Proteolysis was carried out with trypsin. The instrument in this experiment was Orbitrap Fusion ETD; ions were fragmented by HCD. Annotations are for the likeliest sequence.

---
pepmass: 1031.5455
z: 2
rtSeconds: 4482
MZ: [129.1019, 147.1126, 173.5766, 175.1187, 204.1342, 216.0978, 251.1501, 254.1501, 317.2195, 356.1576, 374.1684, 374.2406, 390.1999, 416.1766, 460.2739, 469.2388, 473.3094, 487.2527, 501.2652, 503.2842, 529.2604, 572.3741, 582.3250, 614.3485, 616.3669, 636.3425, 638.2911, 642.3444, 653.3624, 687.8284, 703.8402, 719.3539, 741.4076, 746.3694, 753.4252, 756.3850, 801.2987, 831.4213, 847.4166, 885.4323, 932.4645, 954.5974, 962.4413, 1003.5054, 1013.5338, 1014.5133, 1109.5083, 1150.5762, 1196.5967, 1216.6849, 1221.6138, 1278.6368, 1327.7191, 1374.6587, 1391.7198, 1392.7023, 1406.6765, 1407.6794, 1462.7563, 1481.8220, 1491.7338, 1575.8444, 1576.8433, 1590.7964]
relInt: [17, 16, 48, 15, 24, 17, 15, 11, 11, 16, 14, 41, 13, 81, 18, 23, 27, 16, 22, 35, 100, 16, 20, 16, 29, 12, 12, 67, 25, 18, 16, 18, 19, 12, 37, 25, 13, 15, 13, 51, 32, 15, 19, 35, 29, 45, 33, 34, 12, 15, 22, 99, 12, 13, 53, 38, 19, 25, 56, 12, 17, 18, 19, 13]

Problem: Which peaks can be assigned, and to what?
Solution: {"y12": 1278.6368, "y14": 1462.7563, "y13": 1391.7198, "y9": 1003.5054, "y10": 1150.5762, "y8": 932.4645, "b7-H2O": 653.3624, "b5-H2O": 469.2388, "y11": 1221.6138, "b6-H2O": 582.3250, "y15+i": 1576.8433, "y4": 460.2739, "y15": 1575.8444, "b2": 216.0978, "y1-H2O": 129.1019, "b4-H2O": 356.1576, "b5": 487.2527, "y1": 147.1126, "y7": 831.4213, "b4": 374.1684}

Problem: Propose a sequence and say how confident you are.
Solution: SQGTLIALGAFATNQELAEK, 99%

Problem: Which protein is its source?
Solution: Lipase (Gm8978, A0A494BBH0), residues 170 to 189 (shared; other genes: 1).

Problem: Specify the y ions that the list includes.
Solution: y1, y4, y7, y8, y9, y10, y11, y12, y13, y14 and y15.

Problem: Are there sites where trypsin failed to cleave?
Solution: No missed cleavages.